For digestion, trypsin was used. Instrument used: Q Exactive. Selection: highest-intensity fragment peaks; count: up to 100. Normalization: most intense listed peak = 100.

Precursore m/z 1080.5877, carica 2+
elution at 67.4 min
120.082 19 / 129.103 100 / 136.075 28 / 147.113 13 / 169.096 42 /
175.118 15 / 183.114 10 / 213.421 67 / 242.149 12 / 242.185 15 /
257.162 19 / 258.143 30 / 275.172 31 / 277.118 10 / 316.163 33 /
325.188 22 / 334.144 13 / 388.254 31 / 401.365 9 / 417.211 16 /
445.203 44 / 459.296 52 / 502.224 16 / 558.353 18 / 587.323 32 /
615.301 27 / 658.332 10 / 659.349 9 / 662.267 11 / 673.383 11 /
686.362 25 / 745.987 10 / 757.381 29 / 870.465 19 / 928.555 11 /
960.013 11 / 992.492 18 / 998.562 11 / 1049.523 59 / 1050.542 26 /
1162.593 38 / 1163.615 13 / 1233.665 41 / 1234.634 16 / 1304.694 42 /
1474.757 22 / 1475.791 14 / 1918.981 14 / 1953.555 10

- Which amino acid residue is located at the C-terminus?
  Lysine, K.

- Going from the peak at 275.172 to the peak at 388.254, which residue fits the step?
  The gap comes to 113.082. The residue that fits is leucine or isoleucine (L/I), residue mass 113.084.

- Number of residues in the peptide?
  The peptide is 21 residues long.

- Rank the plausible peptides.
  LKPAFEGLAALGGFDDVALQK
Posterior probability: 0.99
Other possibilities: none

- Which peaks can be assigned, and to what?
  129.103  y1-H2O
1049.523  y10
459.296  y4
445.203  internal-PAFE
1304.694  y13
1233.665  y12
1162.593  y11
316.163  internal-PAF
275.172  y2
388.254  y3
258.143  y2-NH3
257.162  y2-H2O
120.082  immonium F
558.353  y5
992.492  y9
242.185  b2
1918.981  y19
147.113  y1
242.149  internal-GLA
673.383  y6
998.562  b10
960.013  y19^2

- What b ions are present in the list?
  b2 and b10.

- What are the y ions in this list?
  y1, y2, y3, y4, y5, y6, y9, y10, y11, y12, y13 and y19.

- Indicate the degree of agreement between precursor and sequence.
  The calculated m/z equals 1080.5886; accordingly, the error equals -0.8 ppm.